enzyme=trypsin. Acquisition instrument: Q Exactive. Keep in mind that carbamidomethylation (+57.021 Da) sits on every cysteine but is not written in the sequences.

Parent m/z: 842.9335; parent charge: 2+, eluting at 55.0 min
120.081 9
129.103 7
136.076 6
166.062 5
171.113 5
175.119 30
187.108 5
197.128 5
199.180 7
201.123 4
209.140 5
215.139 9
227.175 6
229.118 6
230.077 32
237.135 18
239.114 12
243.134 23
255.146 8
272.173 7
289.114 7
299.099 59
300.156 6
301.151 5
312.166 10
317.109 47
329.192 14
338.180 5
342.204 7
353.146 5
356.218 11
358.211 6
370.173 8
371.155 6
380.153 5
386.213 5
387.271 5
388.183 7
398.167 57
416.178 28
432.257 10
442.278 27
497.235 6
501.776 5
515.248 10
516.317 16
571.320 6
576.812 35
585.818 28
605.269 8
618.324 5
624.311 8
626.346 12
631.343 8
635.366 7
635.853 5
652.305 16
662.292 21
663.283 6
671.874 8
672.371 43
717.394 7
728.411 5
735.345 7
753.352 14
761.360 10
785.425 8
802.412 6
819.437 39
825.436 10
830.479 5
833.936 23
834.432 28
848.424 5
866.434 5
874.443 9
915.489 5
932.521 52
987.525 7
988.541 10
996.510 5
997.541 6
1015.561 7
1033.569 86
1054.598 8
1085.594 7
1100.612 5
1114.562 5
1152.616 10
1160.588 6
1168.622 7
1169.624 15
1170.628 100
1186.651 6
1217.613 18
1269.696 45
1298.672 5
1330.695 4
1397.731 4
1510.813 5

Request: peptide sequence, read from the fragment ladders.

Charge 2+ and m/z 842.9335 put the neutral mass of the precursor at 1683.852 Da.

y ladder, starting at 19.018 for water plus a proton, read from the C-terminus:
y1 175.119: +156.101 = R
y2 272.173: +97.054 = P
y3 329.192: +57.019 = G
y4 442.278: +113.086 = L/I
y5 571.320: +129.042 = E
y6 672.371: +101.051 = T
y7 819.437: +147.066 = F
y8 932.521: +113.084 = L/I
y9 1033.569: +101.048 = T
y10 1170.628: +137.059 = H
y11 1269.696: +99.068 = V
How far from the last y ion to MH+? 415.16 = unidentified residues

b series, N-terminal end first, starting from the mass of a proton (1.007):
b2 230.077: +229.070 = a gap that fits D + N (order open)
b3 317.109: +87.032 = S
b4 416.178: +99.069 = V
b5 515.248: +99.070 = V
b6 652.305: +137.057 = H
b7 753.352: +101.047 = T
b8 866.434: +113.082 = L/I
b10 1114.562: +248.128 = a gap that fits F + T (order open)

Together the steps give (229.070 Da)SVVHTLFTELGPR, with each open stretch written as its mass. Leu and Ile weigh the same, so both are written L.

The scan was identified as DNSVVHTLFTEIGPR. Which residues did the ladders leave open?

Gap 229.070 -> DN (229.070)
Peptide mass: 1683.858 Da (calculated).

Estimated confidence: 0.99
Fragment annotation: 120.081 imm(F), 171.113 int(IG), 175.119 y1, 187.108 int(SV), 197.128 int(TL-H2O), 209.140 int(VH-CO), 215.139 int(TL), 230.077 b2, 237.135 int(VH), 239.114 int(HT), 255.146 y2-NH3, 272.173 y2, 289.114 a3, 299.099 b3-H2O, 300.156 int(EIG), 301.151 int(NSV), 312.166 y3-NH3, 317.109 b3, 329.192 y3, 338.180 int(VHT), 388.183 a4, 398.167 b4-H2O, 416.178 b4, 442.278 y4, 497.235 b5-H2O, 515.248 b5, 571.320 y5, 576.812 y10-H2O++, 585.818 y10++, 624.311 a6, 626.346 y11-H2O++, 652.305 b6, 672.371 y6, 735.345 b7-H2O, 753.352 b7, 785.425 y14++, 802.412 y7-NH3, 819.437 y7, 833.936 precursor-H2O++, 834.432 precursor-NH3++, 848.424 b8-H2O, 866.434 b8, 915.489 y8-NH3, 932.521 y8, 1015.561 y9-H2O, 1033.569 y9, 1114.562 b10, 1152.616 y10-H2O, 1170.628 y10, 1269.696 y11
Apparently also in the isolation window: LELLGGDGTIVADGSLR (2+, m/z 843.46): 243.134 b2, 356.218 b3, 432.257 y4, 618.324 y6, 717.394 y7, 830.479 y8, 988.541 y10, 1160.588 y12, 1217.613 y13, 1330.695 y14